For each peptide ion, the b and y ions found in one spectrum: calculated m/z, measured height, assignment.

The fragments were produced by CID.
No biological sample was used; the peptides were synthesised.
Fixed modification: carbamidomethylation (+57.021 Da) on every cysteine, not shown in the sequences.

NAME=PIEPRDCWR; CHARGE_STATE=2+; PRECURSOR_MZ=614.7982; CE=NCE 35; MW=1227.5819
ProductMz	RelativeIntensity	Annotation
175.1190	0.010	y1
211.1441	0.040	b2
340.1867	0.040	b3
361.1983	0.020	y2
437.2395	0.020	b4
445.2085	1.000	y6++
509.7298	0.030	y7++
521.2289	0.390	y3
566.2719	0.030	y8++
593.3406	0.050	b5
636.2559	0.090	y4
708.3675	0.350	b6
868.3982	0.020	b7
889.4097	0.020	y6
1054.4774	0.050	b8

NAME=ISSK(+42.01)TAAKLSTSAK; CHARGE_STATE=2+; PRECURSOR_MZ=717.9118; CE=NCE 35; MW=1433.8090
ProductMz	RelativeIntensity	Annotation
218.1499	0.030	y2
288.1554	0.050	b3
305.1819	0.100	y3
351.1951	0.010	b7++
367.7240	0.030	y7++
403.2425	0.020	y8++
406.2296	0.090	y4
415.2425	0.020	b8++
438.7611	0.020	y9++
458.2609	0.270	b4
489.2849	0.250	y10++
493.2617	0.290	y5
515.3006	0.060	b10++
559.3086	0.050	b5
565.8244	0.020	b11++
574.3377	0.220	y11++
606.3457	0.350	y6
609.3405	0.270	b12++
617.8537	1.000	y12++
630.3457	0.070	b6
644.8590	0.040	b13++
661.3698	0.880	y13++
701.3828	0.120	b7
734.4407	0.290	y7
805.4778	0.390	y8
829.4778	0.050	b8
876.5149	0.500	y9
942.5618	0.230	b9
977.5626	0.660	y10
1029.5939	0.080	b10
1130.6416	0.030	b11
1147.6681	0.070	y11
1217.6736	0.050	b12
1234.7002	0.110	y12
1288.7107	0.190	b13
1321.7322	0.020	y13

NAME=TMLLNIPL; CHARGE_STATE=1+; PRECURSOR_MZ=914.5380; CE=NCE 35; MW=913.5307
ProductMz	RelativeIntensity	Annotation
459.2636	0.020	b4
573.3065	0.110	b5
682.4498	0.020	y6
686.3906	1.000	b6
783.4433	0.020	b7

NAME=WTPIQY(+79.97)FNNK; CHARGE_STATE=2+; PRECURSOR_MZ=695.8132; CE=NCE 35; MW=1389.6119
ProductMz	RelativeIntensity	Annotation
288.1343	0.040	b2
498.2711	0.010	b4
522.2671	0.020	y4
552.2497	1.000	y8++
602.7736	0.020	y9++
626.3297	0.010	b5
765.2968	0.040	y5
869.3593	0.010	b6
893.3553	0.070	y6
1006.4394	0.020	y7
1103.4922	0.250	y8

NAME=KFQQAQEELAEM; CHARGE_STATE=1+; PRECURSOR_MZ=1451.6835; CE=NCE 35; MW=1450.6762
ProductMz	RelativeIntensity	Annotation
532.2878	0.094	b4
603.3250	0.219	b5
731.3835	0.219	b6
860.4261	0.406	b7
989.4687	0.562	b8
1048.4615	0.062	y9
1102.5527	0.844	b9
1173.5898	1.000	b10
1176.5201	0.125	y10
1302.6324	0.750	b11
1323.5885	0.062	y11

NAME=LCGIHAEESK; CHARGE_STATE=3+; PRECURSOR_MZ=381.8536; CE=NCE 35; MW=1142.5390
ProductMz	RelativeIntensity	Annotation
234.1448	0.170	y2
246.6187	0.020	y4++
274.1220	0.110	b2
291.1469	0.080	b5++
326.6654	0.010	b6++
331.1435	0.020	b3
350.6667	0.100	y6++
363.1874	0.050	y3
391.1867	0.020	b7++
407.2087	0.020	y7++
435.7194	0.780	y8++
455.7080	0.190	b8++
492.2300	0.020	y4
499.2240	0.010	b9++
515.7347	1.000	y9++
563.2672	0.080	y5
700.3260	0.020	y6

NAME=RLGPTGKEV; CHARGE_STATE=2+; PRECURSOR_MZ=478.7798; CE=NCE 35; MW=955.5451
ProductMz	RelativeIntensity	Annotation
247.1288	0.030	y2
270.1924	0.030	b2
327.2139	0.020	b3
355.7190	0.050	b7++
375.2238	0.020	y3
400.7292	0.030	y8++
420.2403	1.000	b8++
424.2667	0.020	b4
432.2453	0.030	y4
525.3143	0.110	b5
582.3358	0.140	b6
630.3457	0.010	y6
687.3672	0.020	y7
710.4308	0.410	b7

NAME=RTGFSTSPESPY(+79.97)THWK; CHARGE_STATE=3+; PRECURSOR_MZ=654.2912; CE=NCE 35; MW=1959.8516
ProductMz	RelativeIntensity	Annotation
315.1775	0.020	b3
333.1921	0.060	y2
417.7089	0.010	b8++
456.1942	0.460	y6++
462.2459	0.050	b4
470.2510	0.030	y3
482.2302	0.060	b9++
499.7102	0.720	y7++
525.7462	0.090	b10++
549.2780	0.060	b5
571.2987	0.040	y4
612.7579	1.000	y9++
706.7977	0.010	y11++
737.3577	0.950	b7
814.3284	0.090	y5
823.8480	0.020	y13++
852.3587	0.020	y14++
907.8803	0.060	b15++
911.3811	0.520	y6
963.4531	0.330	b9
998.4131	0.230	y7
1050.4851	0.170	b10
1127.4558	0.030	y8
1224.5085	0.060	y9

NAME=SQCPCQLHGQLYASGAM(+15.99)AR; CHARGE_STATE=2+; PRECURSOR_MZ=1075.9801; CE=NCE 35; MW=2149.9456
ProductMz	RelativeIntensity	Annotation
521.2501	0.053	y5
608.2820	0.158	y6
679.3192	0.263	y7
842.3825	0.316	y8
874.3546	0.158	b7
879.8879	0.105	b16++
888.4194	1.000	y16++
955.4666	0.211	y9
968.4348	0.684	y17++
1011.4135	0.684	b8
1068.4349	0.158	b9
1140.5466	0.790	y11
1196.4935	0.211	b10
1277.6056	0.631	y12
1309.5776	0.263	b11
1390.6896	0.158	y13
1472.6410	0.211	b12
1518.7482	0.053	y14
1543.6781	0.158	b13
1775.8315	0.053	y16